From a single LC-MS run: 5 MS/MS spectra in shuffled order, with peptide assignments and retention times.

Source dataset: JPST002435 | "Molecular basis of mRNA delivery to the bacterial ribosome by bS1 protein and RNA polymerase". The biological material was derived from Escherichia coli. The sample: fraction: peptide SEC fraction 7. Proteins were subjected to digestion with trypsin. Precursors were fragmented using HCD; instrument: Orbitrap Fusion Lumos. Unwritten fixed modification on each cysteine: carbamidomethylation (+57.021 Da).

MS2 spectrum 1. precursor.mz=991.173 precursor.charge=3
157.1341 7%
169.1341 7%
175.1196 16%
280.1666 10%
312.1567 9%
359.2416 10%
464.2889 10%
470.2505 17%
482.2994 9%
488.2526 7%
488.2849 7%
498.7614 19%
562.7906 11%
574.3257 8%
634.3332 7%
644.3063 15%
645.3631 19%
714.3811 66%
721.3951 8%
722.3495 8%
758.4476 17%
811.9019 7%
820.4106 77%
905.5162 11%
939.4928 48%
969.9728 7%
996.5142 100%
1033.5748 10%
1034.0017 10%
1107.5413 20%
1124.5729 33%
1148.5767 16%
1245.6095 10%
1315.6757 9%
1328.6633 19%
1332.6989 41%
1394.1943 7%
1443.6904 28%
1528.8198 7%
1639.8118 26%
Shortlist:
1. AIPTVYLFQNGQPVDGFQGPQPEEAIR (very strong, 99%)
Fragment matches: [(157.1341, "a2+"), (175.1196, "y1+"), (312.1567, "internal-PVD"), (359.2416, "y3+"), (464.2889, "b5-H2O+"), (470.2505, "y8++"), (482.2994, "b5+"), (488.2849, "y4+"), (498.7614, "y9++"), (562.7906, "y10++"), (574.3257, "internal-PTVYL"), (644.3063, "internal-PVDGFQ"), (645.3631, "b6+"), (714.3811, "y6+"), (721.3951, "internal-PTVYLF"), (722.3495, "y13++"), (758.4476, "b7+"), (811.9019, "y15-NH3++"), (820.4106, "y15++"), (905.5162, "b8+"), (939.4928, "y8+"), (969.9728, "y18++"), (996.5142, "y9+"), (1033.5748, "b9+"), (1034.0017, "y19++"), (1107.5413, "y20++"), (1124.5729, "y10+"), (1245.6095, "y22++"), (1315.6757, "b12-NH3+"), (1328.6633, "y12+"), (1332.6989, "b12+"), (1394.1943, "y25++"), (1443.6904, "y13+"), (1528.8198, "b14+"), (1639.8118, "y15+")]
Retention time: 76.7 min

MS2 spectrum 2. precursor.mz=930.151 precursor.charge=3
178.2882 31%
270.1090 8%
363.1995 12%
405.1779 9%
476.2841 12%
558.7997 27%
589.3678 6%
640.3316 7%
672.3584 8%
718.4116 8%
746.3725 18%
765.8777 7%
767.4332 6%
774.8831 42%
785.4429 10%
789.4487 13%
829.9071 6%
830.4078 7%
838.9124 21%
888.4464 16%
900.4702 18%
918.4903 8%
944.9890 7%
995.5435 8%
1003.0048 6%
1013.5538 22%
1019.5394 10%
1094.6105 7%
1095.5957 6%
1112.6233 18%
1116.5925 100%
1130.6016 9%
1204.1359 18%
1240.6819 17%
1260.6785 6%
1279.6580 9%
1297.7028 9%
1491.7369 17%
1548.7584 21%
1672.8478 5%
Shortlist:
1. TTLDQLLDIVQGPDYPTEAEIITSR (very strong, 99%)
Fragment matches: [(270.1090, "internal-GPD"), (363.1995, "y3+"), (476.2841, "y4+"), (558.7997, "y10++"), (589.3678, "y5+"), (640.3316, "y11++"), (672.3584, "b6+"), (718.4116, "y6+"), (746.3725, "y13++"), (765.8777, "y14-H2O++"), (767.4332, "b7-H2O+"), (774.8831, "y14++"), (785.4429, "b7+"), (789.4487, "y7+"), (829.9071, "y15-H2O++"), (830.4078, "y15-H2O++ M+1"), (838.9124, "y15++"), (888.4464, "y16++"), (900.4702, "b8+"), (918.4903, "y8+"), (944.9890, "y17++"), (995.5435, "b9-H2O+"), (1013.5538, "b9+"), (1019.5394, "y9+"), (1094.6105, "b10-H2O+"), (1095.5957, "b10-NH3+"), (1112.6233, "b10+"), (1116.5925, "y10+"), (1240.6819, "b11+"), (1279.6580, "y11+"), (1297.7028, "b12+"), (1491.7369, "y13+"), (1548.7584, "y14+"), (1672.8478, "b15+")]
Retention time: 98.4 min

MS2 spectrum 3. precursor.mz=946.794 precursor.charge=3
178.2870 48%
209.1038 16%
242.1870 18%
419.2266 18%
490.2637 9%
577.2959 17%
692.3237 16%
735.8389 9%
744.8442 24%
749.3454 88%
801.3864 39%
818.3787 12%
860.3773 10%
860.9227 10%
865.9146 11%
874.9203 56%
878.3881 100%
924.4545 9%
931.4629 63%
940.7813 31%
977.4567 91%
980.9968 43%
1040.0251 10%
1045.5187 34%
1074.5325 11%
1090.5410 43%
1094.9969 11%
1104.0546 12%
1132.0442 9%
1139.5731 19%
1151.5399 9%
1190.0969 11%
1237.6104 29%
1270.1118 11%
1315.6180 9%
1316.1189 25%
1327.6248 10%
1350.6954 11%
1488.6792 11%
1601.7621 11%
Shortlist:
1. LADCTAQDLNRTELFLVEGDSAGGSAK (very strong, 99%)
Fragment matches: [(419.2266, "y5+"), (490.2637, "y6+"), (577.2959, "y7+"), (692.3237, "y8+"), (735.8389, "b13-H2O++"), (744.8442, "b13++"), (749.3454, "y9+"), (801.3864, "b14++"), (860.3773, "y10-H2O+"), (865.9146, "b15-H2O++"), (874.9203, "b15++"), (878.3881, "y10+"), (931.4629, "b16++"), (977.4567, "y11+"), (980.9968, "b17++"), (1040.0251, "y20++"), (1045.5187, "b18++"), (1090.5410, "y12+"), (1104.0546, "y21++"), (1139.5731, "y22++"), (1190.0969, "y23++"), (1237.6104, "y13+"), (1270.1118, "y24++"), (1327.6248, "y25++"), (1350.6954, "y14+"), (1488.6792, "b13+"), (1601.7621, "b14+")]
Retention time: 57.7 min

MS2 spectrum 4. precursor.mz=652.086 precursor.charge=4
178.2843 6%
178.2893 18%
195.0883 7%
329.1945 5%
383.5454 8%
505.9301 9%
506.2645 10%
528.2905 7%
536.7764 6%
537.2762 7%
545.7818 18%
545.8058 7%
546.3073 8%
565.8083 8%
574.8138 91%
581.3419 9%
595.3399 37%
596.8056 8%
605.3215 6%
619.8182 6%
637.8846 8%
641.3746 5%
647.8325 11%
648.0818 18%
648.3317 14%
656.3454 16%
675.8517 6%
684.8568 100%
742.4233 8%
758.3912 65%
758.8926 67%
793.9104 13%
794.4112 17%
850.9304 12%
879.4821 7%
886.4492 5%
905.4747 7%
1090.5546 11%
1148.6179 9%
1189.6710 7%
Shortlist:
1. EKTQSLFANAFGYPATHTIQAPGR (very strong, 99%)
Fragment matches: [(329.1945, "y3+"), (383.5454, "y11+++"), (505.9301, "y14+++"), (506.2645, "y14+++ M+1"), (528.2905, "y5+"), (536.7764, "b10-H2O++"), (537.2762, "b10-H2O++ M+1"), (545.7818, "b10++"), (565.8083, "y11-H2O++"), (574.8138, "y11++"), (641.3746, "y6+"), (647.8325, "b12++"), (648.3317, "b12++ M+1"), (656.3454, "y12++"), (675.8517, "y13-H2O++"), (684.8568, "y13++"), (742.4233, "y7+"), (758.3912, "y14++"), (758.8926, "y14++ M+1"), (793.9104, "y15++"), (794.4112, "y15++ M+1"), (850.9304, "y16++"), (879.4821, "y8+"), (886.4492, "y17++"), (905.4747, "b8+"), (1090.5546, "b10+"), (1148.6179, "y11+")]
Retention time: 47.8 min

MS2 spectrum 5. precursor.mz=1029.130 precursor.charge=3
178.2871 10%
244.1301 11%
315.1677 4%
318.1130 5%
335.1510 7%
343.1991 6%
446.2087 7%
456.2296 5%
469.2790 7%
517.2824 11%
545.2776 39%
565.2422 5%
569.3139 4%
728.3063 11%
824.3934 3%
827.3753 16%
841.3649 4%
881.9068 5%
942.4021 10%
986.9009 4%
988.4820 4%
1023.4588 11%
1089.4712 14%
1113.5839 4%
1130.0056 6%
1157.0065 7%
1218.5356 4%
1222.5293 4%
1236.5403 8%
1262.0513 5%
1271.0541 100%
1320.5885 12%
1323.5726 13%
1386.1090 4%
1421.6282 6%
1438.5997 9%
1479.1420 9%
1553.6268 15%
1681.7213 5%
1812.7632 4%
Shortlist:
1. KDAMVPMGGLLCMKDDSFFDVYTECR (very strong, 99%)
Fragment matches: [(244.1301, "b2+"), (315.1677, "b3+"), (318.1130, "internal-DAM"), (335.1510, "y2+"), (446.2087, "b4+"), (456.2296, "internal-PMGGL"), (517.2824, "a5+"), (545.2776, "b5+"), (565.2422, "y4+"), (569.3139, "internal-PMGGLL"), (728.3063, "y5+"), (824.3934, "b15++"), (827.3753, "y6+"), (841.3649, "y13++"), (881.9068, "b16++"), (942.4021, "y7+"), (986.9009, "y15++"), (1023.4588, "parent-NH3+++"), (1089.4712, "y8+"), (1113.5839, "b11+"), (1130.0056, "b20++"), (1157.0065, "y19++"), (1218.5356, "y9-H2O+"), (1222.5293, "y20++"), (1236.5403, "y9+"), (1262.0513, "y21-H2O++"), (1271.0541, "y21++"), (1320.5885, "y22++"), (1323.5726, "y10+"), (1386.1090, "y23++"), (1421.6282, "y24++"), (1438.5997, "y11+"), (1479.1420, "y25++"), (1553.6268, "y12+"), (1681.7213, "y13+"), (1812.7632, "y14+")]
Retention time: 73.8 min